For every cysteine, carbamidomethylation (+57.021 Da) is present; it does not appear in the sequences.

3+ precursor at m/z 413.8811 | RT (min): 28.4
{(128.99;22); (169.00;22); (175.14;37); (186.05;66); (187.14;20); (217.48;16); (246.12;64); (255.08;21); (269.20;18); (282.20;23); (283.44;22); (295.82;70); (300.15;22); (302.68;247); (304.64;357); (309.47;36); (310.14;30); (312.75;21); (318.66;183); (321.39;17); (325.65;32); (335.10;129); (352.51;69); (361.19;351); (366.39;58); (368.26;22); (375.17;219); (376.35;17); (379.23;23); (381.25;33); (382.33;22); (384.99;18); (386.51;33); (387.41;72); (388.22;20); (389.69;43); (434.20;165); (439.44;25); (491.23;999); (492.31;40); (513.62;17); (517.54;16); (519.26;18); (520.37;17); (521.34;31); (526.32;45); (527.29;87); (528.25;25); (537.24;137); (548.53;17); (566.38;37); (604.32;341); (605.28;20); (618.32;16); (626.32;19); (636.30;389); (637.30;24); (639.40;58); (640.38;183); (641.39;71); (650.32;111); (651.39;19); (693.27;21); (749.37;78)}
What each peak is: 175.14 = y1, 335.10 = y2, 434.20 = y3, 491.23 = y4, 604.32 = y5, 302.68 = y5^2+, 537.24 = b5, 636.30 = b6, 318.66 = b6^2+, 749.37 = b7, 375.17 = b7^2+, 492.31 = y4 isotope, 605.28 = y5 isotope, 637.30 = b6 isotope
Peptide matches:
1) VGHNEVIGVCR (near certain, 99%)
Modifications: only the fixed ones | Elemental formula: C51H86N18O16S | Error: +2.0 ppm | Bond coverage: 6 of 10 | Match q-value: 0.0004 | Observed mass: 1238.621 Da | Order taken from the database: V1-E5

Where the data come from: Species in the dataset: Mus musculus and Rattus norvegicus. Conditions of this sample: method: Orbitrap Elite, nanoLC-MS/MS, CID top-10, positive; genotype: Noelin-1 knockout; treatment: affinity purification with anti-Noelin-1 antibody (commercial). For digestion, trypsin was used. Fragmentation: CID. Fragments were measured at unit resolution, so match them within 0.5 m/z.